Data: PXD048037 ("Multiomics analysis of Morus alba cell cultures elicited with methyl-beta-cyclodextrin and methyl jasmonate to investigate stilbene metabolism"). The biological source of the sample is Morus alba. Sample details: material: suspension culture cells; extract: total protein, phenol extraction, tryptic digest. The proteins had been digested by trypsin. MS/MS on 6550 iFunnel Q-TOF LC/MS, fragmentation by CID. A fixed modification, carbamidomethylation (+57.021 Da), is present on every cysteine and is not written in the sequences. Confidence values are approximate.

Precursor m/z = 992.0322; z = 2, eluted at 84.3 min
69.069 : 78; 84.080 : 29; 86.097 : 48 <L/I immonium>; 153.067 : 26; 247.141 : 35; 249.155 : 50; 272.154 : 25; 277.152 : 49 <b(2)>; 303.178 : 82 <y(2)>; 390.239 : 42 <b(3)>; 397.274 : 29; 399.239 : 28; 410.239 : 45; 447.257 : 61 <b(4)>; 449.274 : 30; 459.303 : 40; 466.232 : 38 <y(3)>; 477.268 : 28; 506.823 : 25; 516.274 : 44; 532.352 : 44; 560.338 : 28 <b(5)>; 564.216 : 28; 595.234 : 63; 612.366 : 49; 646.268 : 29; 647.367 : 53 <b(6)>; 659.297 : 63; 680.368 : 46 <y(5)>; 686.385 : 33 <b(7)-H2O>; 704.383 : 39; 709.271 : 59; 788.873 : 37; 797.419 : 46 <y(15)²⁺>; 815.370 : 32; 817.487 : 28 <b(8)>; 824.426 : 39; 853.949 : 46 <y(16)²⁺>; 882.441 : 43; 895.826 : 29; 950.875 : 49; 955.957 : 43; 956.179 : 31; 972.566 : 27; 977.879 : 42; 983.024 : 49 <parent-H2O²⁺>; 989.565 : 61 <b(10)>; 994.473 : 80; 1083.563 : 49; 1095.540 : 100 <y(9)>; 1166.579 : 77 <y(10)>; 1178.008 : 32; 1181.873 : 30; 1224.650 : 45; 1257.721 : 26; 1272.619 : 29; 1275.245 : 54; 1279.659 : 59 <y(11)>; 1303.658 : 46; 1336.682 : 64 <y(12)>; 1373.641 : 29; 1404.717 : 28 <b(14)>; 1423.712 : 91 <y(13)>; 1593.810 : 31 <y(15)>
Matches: {"LYLGLSGLATDAQTLYQR": "very strong, 99%"}
Error: +1.3 ppm; Bonds covered: 13 of 17; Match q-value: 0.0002; From protein: Proteasome subunit beta type-3-A (L484_013374, W9QYY7); Residues whose order the peaks leave open: L1-Y2, D11-Q13, Q17-R18